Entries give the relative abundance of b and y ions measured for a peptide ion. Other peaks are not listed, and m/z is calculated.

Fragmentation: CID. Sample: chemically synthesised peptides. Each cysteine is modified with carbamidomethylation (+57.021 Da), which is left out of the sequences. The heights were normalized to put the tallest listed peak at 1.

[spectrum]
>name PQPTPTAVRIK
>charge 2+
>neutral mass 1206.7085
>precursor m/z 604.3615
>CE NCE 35
  Peak m/z        int        Ion
--------------------------------
   226.119      0.260         b2
   260.197      0.007         y2
   323.171      0.003         b3
   344.229      0.006       y6++
   392.756      0.034       y7++
   416.298      0.025         y3
   424.219      0.036         b4
   443.279      0.010       y8++
   474.767      0.015       b9++
   491.806      0.239       y9++
   515.366      0.014         y4
   521.272      0.028         b5
   531.309      0.028      b10++
   555.835      0.043      y10++
   586.404      0.274         y5
   687.451      0.010         y6
   693.357      0.002         b7
   784.504      0.129         y7
   792.425      0.012         b8
   885.552      0.027         y8
   948.526      0.004         b9
   982.604      1.000         y9
  1061.610      0.020        b10
  1110.663      0.002        y10

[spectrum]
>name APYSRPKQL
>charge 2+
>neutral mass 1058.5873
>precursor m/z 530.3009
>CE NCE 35
  Peak m/z        int        Ion
--------------------------------
   169.097      0.037         b2
   243.158      0.072       y4++
   260.160      0.048         y2
   288.150      0.002       b5++
   321.208      0.001       y5++
   332.160      0.028         b3
   364.724      0.004       y6++
   388.255      0.010         y3
   400.724      0.048       b7++
   419.193      0.017         b4
   446.256      0.252       y7++
   464.754      0.556       b8++
   485.308      0.224         y4
   494.782      1.000       y8++
   575.294      0.214         b5
   641.409      0.056         y5
   672.346      0.005         b6
   728.441      0.216         y6
   800.441      0.275         b7
   891.505      0.257         y7
   928.500      0.004         b8
   988.557      0.013         y8

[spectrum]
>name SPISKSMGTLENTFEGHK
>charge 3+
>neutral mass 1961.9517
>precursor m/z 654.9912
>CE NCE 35
  Peak m/z        int        Ion
--------------------------------
   185.092      0.015         b2
   284.172      0.026         y2
   298.176      0.113         b3
   309.156      0.028       y5++
   341.193      0.074         y3
   385.208      0.069         b4
   416.701      0.159       y7++
   445.226      0.075       b9++
   470.236      0.195         y4
   481.222      0.160       y8++
   501.768      0.056      b10++
   513.303      0.092         b5
   537.764      0.138       y9++
   566.289      0.216      b11++
   588.288      0.221      y10++
   600.335      0.116         b6
   617.304      0.500         y5
   623.311      0.172      b12++
   673.835      0.065      b13++
   682.319      0.091      y12++
   718.352      0.226         y6
   725.835      0.242      y13++
   731.376      0.110         b7
   747.369      0.096      b14++
   788.397      0.092         b8
   789.883      0.157      y14++
   811.890      0.049      b15++
   832.395      0.444         y7
   833.399      1.000      y15++
   840.401      0.008      b16++
   889.445      0.358         b9
   889.941      0.358      y16++
   908.930      0.108      b17++
   938.467      0.054      y17++
   961.437      0.284         y8
  1002.529      0.122        b10
  1074.521      0.036         y9
  1131.571      0.076        b11
  1175.569      0.006        y10
  1232.591      0.021        y11
  1245.614      0.006        b12
  1346.662      0.004        b13
  1363.631      0.009        y12
  1679.795      0.002        b16

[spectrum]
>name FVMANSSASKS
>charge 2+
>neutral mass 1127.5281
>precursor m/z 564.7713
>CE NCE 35
  Peak m/z        int        Ion
--------------------------------
   234.145      0.039         y2
   240.127      0.001       y5++
   247.144      0.302         b2
   321.177      0.039         y3
   340.664      0.001       y7++
   376.183      0.001       y8++
   378.185      0.081         b3
   392.214      0.034         y4
   441.703      0.148       y9++
   449.222      0.060         b4
   479.246      0.057         y5
   491.237      0.013      y10++
   512.250      0.331      b10++
   650.297      0.038         b6
   680.321      0.199         y7
   737.329      0.014         b7
   751.358      0.281         y8
   808.366      0.046         b8
   882.399      1.000         y9
   895.398      0.115         b9
   981.467      0.021        y10
  1023.493      0.017        b10

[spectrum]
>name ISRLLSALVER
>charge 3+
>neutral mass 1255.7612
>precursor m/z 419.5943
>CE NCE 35
  Peak m/z        int        Ion
--------------------------------
   175.119      0.032         y1
   179.116      0.001       b3++
   201.123      0.014         b2
   202.119      0.064       y3++
   235.658      0.007       b4++
   258.661      0.236       y4++
   292.200      0.099       b5++
   294.179      0.080       y5++
   304.162      0.315         y2
   335.716      0.045       b6++
   337.695      0.111       y6++
   357.224      0.199         b3
   371.235      0.210       b7++
   394.237      0.006       y7++
   403.230      1.000         y3
   427.777      0.129       b8++
   470.309      0.074         b4
   477.311      0.069       b9++
   516.314      0.454         y4
   528.830      0.052       y9++
   541.832      0.012      b10++
   572.346      0.233      y10++
   583.393      0.151         b5
   587.351      0.122         y5
   670.425      0.099         b6
   674.383      0.154         y6
   741.462      0.380         b7
   787.467      0.001         y7
   854.546      0.060         b8
   900.551      0.001         y8
   953.614      0.001         b9

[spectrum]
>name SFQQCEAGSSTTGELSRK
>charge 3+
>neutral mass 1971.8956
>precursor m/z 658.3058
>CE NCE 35
  Peak m/z        int        Ion
--------------------------------
   235.108      0.087         b2
   252.169      0.006       y4++
   303.214      0.010         y2
   345.201      0.024       y6++
   363.166      0.041         b3
   390.246      0.009         y3
   395.725      0.013       y7++
   446.248      0.012       y8++
   489.764      0.017       y9++
   491.225      0.057         b4
   503.330      0.021         y4
   533.280      0.028      y10++
   561.791      0.232      y11++
   597.310      0.224      y12++
   632.373      0.029         y5
   651.255      0.028         b5
   661.831      0.007      y13++
   689.394      0.022         y6
   741.846      0.587      y14++
   780.298      0.011         b6
   790.442      0.012         y7
   805.876      0.903      y15++
   851.335      0.016         b7
   869.905      1.000      y16++
   891.489      0.009         y8
   908.357      0.005         b8
   943.439      0.005      y17++
   978.521      0.005         y9
   995.389      0.005         b9
  1065.553      0.004        y10
  1082.421      0.002        b10
  1122.575      0.005        y11
  1470.580      0.001        b14
  1482.685      0.001        y14

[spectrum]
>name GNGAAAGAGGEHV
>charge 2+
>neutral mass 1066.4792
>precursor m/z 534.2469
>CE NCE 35
  Peak m/z        int        Ion
--------------------------------
   172.072      0.020         b2
   229.093      0.033         b3
   255.145      0.136         y2
   285.138      0.001       y6++
   300.130      0.068         b4
   349.167      0.002       y8++
   371.167      0.058         b5
   384.188      0.026         y3
   384.685      0.026       y9++
   420.204      0.013      y10++
   441.209      0.136         y4
   442.204      0.123         b6
   448.715      0.094      y11++
   475.707      0.101      b12++
   498.231      0.464         y5
   499.226      0.097         b7
   505.736      0.009      y12++
   569.268      0.183         y6
   570.263      0.111         b8
   626.289      1.000         y7
   627.284      0.284         b9
   684.306      0.008        b10
   697.326      0.655         y8
   768.363      0.580         y9
   813.349      0.018        b11
   839.401      0.058        y10
   896.422      0.095        y11
   950.407      0.002        b12

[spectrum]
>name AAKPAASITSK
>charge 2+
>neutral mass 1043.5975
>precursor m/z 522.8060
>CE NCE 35
  Peak m/z        int        Ion
--------------------------------
   147.113      0.001         y1
   220.137      0.001       b5++
   234.145      0.007         y2
   268.158      0.001       y5++
   271.176      0.027         b3
   299.171      0.003       b7++
   335.193      0.019         y3
   339.195      0.001       y7++
   368.229      0.010         b4
   387.721      0.033       y8++
   406.237      0.007       b9++
   439.266      0.009         b5
   448.277      0.012         y4
   449.753      0.005      b10++
   451.769      0.307       y9++
   487.287      0.021      y10++
   510.303      0.016         b6
   535.309      0.015         y5
   597.336      0.005         b7
   606.346      0.018         y6
   677.383      0.037         y7
   710.420      0.016         b8
   774.436      1.000         y8
   811.467      0.015         b9
   898.499      0.031        b10
   902.531      0.013         y9
   973.568      0.001        y10

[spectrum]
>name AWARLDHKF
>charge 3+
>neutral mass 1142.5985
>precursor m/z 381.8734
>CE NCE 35
  Peak m/z        int        Ion
--------------------------------
   166.086      0.026         y1
   216.124      0.026       y3++
   243.135      0.008       b4++
   258.124      0.245         b2
   273.637      0.005       y4++
   294.181      0.018         y2
   299.677      0.007       b5++
   329.161      0.004         b3
   357.190      0.023       b6++
   408.230      0.028       y6++
   425.720      0.013       b7++
   431.240      0.069         y3
   443.748      1.000       y7++
   485.262      0.003         b4
   489.767      0.057       b8++
   536.788      0.352       y8++
   546.267      0.008         y4
   598.346      0.013         b5
   659.351      0.003         y5
   713.373      0.011         b6
   850.432      0.002         b7
   886.489      0.001         y7

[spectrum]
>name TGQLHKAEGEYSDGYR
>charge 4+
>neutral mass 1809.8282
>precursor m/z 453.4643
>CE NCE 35
  Peak m/z        int        Ion
--------------------------------
   159.076      0.007         b2
   169.595      0.005       y2++
   175.119      0.036         y1
   198.106      0.023       y3++
   255.619      0.121       y4++
   269.143      0.002       b5++
   287.135      0.006         b3
   289.156      0.004      b8+++
   299.135      0.106       y5++
   308.163      0.001      b9+++
   333.190      0.012       b6++
   338.182      0.061         y2
   351.177      0.067     b10+++
   368.709      0.010       b7++
   380.667      0.047       y6++
   395.204      0.295         y3
   405.532      0.252     b11+++
   425.526      0.205     y11+++
   433.230      0.053       b8++
   434.542      1.000     b12+++
   461.741      0.012       b9++
   471.213      0.003     y12+++
   491.892      0.203     b14+++
   510.231      0.360         y4
   526.262      0.349      b10++
   537.278      0.012         b5
   551.594      0.012     y14+++
   570.601      0.029     y15+++
   573.739      0.012      y10++
   597.263      0.067         y5
   607.794      0.560      b11++
   651.310      0.210      b12++
   665.373      0.004         b6
   706.315      0.001      y12++
   708.823      0.059      b13++
   736.410      0.004         b7
   737.334      0.012      b14++
   760.326      0.005         y6
   762.857      0.001      y13++
   826.887      0.001      y14++
   889.369      0.002         y7
   922.474      0.003         b9

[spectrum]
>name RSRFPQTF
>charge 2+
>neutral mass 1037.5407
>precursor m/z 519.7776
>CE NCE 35
  Peak m/z        int        Ion
--------------------------------
   166.086      0.607         y1
   244.140      0.136         b2
   267.134      0.459         y2
   274.159      0.069       b4++
   322.685      0.321       b5++
   386.714      0.558       b6++
   400.242      0.427         b3
   437.238      0.970       b7++
   441.727      0.144       y7++
   492.245      1.000         y4
   547.310      0.330         b4
   639.314      0.453         y5
   644.363      0.117         b5
   772.421      0.053         b6
   795.415      0.135         y6
   873.469      0.735         b7
   882.447      0.444         y7

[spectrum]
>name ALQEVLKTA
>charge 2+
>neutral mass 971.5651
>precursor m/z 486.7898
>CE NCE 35
  Peak m/z        int        Ion
--------------------------------
   185.128      0.105         b2
   191.103      0.598         y2
   216.644      0.001       y4++
   266.179      0.002       y5++
   313.187      0.124         b3
   319.198      0.585         y3
   391.742      0.213       b7++
   394.729      0.718       y7++
   432.282      0.383         y4
   442.230      0.855         b4
   442.266      0.855       b8++
   451.271      0.077       y8++
   531.350      0.132         y5
   541.298      0.415         b5
   654.382      1.000         b6
   660.393      0.326         y6
   782.477      0.859         b7
   788.451      0.201         y7
   883.525      0.180         b8
   901.535      0.010         y8

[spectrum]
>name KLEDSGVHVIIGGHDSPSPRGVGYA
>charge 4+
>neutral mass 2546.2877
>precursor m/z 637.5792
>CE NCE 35
  Peak m/z        int        Ion
--------------------------------
   186.118      0.010       b3++
   242.186      0.079         b2
   253.118      0.044         y2
   287.148      0.014       b5++
   310.140      0.080         y3
   322.507      0.015      b9+++
   360.195      0.021       y7++
   360.201      0.021     b10+++
   365.193      0.037       b7++
   371.229      0.081         b3
   409.208      0.035         y4
   416.903      0.018     b12+++
   433.722      0.463       b8++
   433.874      0.463     y13+++
   435.910      0.068     b13+++
   452.238      0.269       y9++
   452.881      0.135     y14+++
   466.230      0.079         y5
   481.597      0.105     b14+++
   483.256      0.305       b9++
   486.256      0.234         b4
   490.576      0.034     y15+++
   519.939      0.507     b15+++
   528.271      0.107     y16+++
   539.798      0.289      b10++
   548.950      1.000     b16+++
   553.267      0.108      y11++
   561.293      0.084     y17+++
   573.288      0.171         b5
   581.300      0.161     b17+++
   596.340      0.194      b11++
   606.980      0.097     y18+++
   610.311      0.624     b18+++
   622.331      0.162         y6
   624.851      0.168      b12++
   630.309      0.107         b6
   650.307      0.041      y13++
   659.010      0.061     y20+++
   678.818      0.124      y14++
   688.020      0.546     y21+++
   694.696      0.050     b20+++
   713.703      0.070     b21+++
   719.383      0.191         y7
   726.363      0.227     y22+++
   729.378      0.186         b7
   735.360      0.276      y15++
   746.726      0.120     b22+++
   765.733      0.446     b23+++
   769.377      0.353     y23+++
   779.405      0.146      b15++
   791.902      0.624      y16++
   806.416      0.092         y8
   807.072      0.935     y24+++
   820.087      0.354     b24+++
   822.921      0.249      b16++
   841.436      0.363      y17++
   866.437      0.076         b8
   871.447      0.055      b17++
   903.468      0.537         y9
   909.966      0.087      y18++
   959.500      0.023      y19++
   963.489      0.025      b19++
   965.505      0.019         b9
   988.011      0.032      y20++
   990.500      0.193        y10
  1031.527      0.038      y21++
  1041.540      0.015      b20++
  1078.589      0.012        b10
  1105.527      0.067        y11
  1119.585      0.007      b22++
  1153.562      0.008      y23++
  1191.673      0.005        b11
  1242.586      0.002        y12
  1299.608      0.004        y13
  1305.716      0.001        b13
  1356.629      0.004        y14
  1442.775      0.004        b14
  1469.713      0.006        y15

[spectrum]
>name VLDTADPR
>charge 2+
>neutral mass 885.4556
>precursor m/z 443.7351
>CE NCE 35
  Peak m/z        int        Ion
--------------------------------
   175.119      0.018         y1
   213.160      0.224         b2
   272.172      1.000         y2
   280.145      0.001       y5++
   328.187      0.091         b3
   337.659      0.006       y6++
   387.199      0.077         y3
   394.201      0.012       y7++
   429.234      0.069         b4
   458.236      0.058         y4
   500.271      0.070         b5
   559.283      0.101         y5
   615.298      0.634         b6
   674.310      0.713         y6
   712.351      0.001         b7
   787.394      0.025         y7